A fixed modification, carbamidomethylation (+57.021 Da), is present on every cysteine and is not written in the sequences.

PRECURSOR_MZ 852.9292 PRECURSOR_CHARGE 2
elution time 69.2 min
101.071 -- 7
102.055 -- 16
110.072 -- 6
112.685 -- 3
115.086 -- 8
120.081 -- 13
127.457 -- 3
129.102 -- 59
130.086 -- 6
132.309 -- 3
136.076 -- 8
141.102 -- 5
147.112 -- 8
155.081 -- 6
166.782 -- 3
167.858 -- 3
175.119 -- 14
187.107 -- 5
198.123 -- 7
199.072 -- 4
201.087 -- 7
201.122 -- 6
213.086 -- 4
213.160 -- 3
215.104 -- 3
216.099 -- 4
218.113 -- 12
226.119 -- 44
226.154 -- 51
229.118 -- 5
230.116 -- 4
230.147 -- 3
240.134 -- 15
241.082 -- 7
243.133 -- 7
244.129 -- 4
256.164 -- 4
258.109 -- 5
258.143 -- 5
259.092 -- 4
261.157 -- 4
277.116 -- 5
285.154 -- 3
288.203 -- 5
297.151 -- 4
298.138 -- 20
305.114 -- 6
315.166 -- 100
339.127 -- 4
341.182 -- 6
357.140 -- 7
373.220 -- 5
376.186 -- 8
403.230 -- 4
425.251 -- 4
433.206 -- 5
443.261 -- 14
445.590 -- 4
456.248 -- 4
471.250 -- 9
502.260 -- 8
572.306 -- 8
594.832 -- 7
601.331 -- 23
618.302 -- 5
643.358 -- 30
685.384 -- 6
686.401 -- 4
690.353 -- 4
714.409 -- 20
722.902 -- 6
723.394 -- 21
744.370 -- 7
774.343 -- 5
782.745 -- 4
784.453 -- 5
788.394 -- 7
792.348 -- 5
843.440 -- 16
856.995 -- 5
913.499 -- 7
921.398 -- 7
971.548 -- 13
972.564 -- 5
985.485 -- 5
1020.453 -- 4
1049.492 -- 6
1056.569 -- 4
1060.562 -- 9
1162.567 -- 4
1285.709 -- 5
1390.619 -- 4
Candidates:
1. [Formyl]-FEDPKFEVIEKPQA (0.85)
Chemical formula: C79H117N17O25; Precursor error: +1.9 ppm; Matched intensity: 41%; Bond coverage: 11 of 13; Protein match: ATP synthase peripheral stalk subunit F6, mitochondrial (ATP5PF, P18859); Species: Homo sapiens
Peaks accounted for: 218.113 (y_2); 315.166 (y_3); 443.261 (y_4); 572.306 (y_5); 685.384 (y_6); 784.453 (y_7); 913.499 (y_8); 1060.562 (y_9); 594.832 (y_10++); 1285.709 (y_11); 643.358 (y_11++); 305.114 (b_2); 792.348 (b_6); 921.398 (b_7); 1020.453 (b_8); 744.370 (b_12++); 201.087 (y_2-NH3); 298.138 (y_3-NH3); 425.251 (y_4-H2O); 774.343 (b_6-H2O); 277.116 (a_2); 341.182 (DPK internal); 373.220 (PKF internal); 376.186 (FEV internal); 502.260 (PKFE internal); 601.331 (PKFEV internal); 101.071 (imm(Q)); 102.055 (imm(E)); 120.081 (imm(F))

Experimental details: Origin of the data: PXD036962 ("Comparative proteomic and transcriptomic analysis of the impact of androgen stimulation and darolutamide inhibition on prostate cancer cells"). Derived from Homo sapiens. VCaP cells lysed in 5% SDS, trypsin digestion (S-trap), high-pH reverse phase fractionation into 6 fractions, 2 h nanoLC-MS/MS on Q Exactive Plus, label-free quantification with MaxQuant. The sample: strain: VCaP; material: prostate cancer cell line. The digestion used trypsin. Fragmentation: HCD; instrument: Q Exactive Plus.